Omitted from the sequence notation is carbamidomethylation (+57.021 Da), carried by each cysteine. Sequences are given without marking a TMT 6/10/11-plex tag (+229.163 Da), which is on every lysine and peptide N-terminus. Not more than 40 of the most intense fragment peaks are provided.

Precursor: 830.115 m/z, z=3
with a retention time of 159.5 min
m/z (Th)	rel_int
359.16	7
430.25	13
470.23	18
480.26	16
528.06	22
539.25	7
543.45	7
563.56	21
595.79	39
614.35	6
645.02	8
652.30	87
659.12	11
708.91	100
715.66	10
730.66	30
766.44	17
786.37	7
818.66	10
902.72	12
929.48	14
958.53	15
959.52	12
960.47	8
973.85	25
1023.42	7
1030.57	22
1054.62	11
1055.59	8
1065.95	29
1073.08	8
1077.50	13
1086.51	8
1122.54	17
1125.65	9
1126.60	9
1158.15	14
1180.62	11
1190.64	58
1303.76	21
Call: QLQELNVAYNGAGDTAALALAR
Confidence: 0.90
Chemical formula: C105[13C]4H179N30[15N]O35
Intensity explained: 48%
Backbone bonds with an ion: 13 of 21
From protein: NLR family member X1 (NLRX1, Q86UT6)
Explained peaks:
- 359.16: y(3)
- 430.25: y(4)
- 528.06: b(7)²⁺
- 543.45: y(5)
- 563.56: b(8)²⁺
- 614.35: y(6)
- 645.02: b(9)²⁺
- 708.91: y(15)-H2O²⁺
- 730.66: b(11)²⁺
- 786.37: y(8)
- 902.72: b(15)²⁺
- 958.53: y(10)
- 959.52: y(10)+i
- 973.85: b(17)²⁺
- 1054.62: b(7)
- 1055.59: b(7)+i
- 1065.95: y(21)²⁺ or b(19)²⁺
- 1086.51: y(12)
- 1122.54: b(20)²⁺
- 1125.65: b(8)

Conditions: Sampled organism(s): Homo sapiens. Conditions of this sample: run type: fraction series; strain: Jurkat; material: cells; health: T-cell acute lymphoblastic leukemia cell line; time: 4 hours; tmt channels: vehicle (DMSO) x3, ALV1 1 µM, ALV2 1 µM; fraction: 1. Proteolytic enzyme: trypsin. Instrument: Orbitrap Fusion Lumos; fragmentation: CID. Fragment m/z values are accurate only to about 0.5.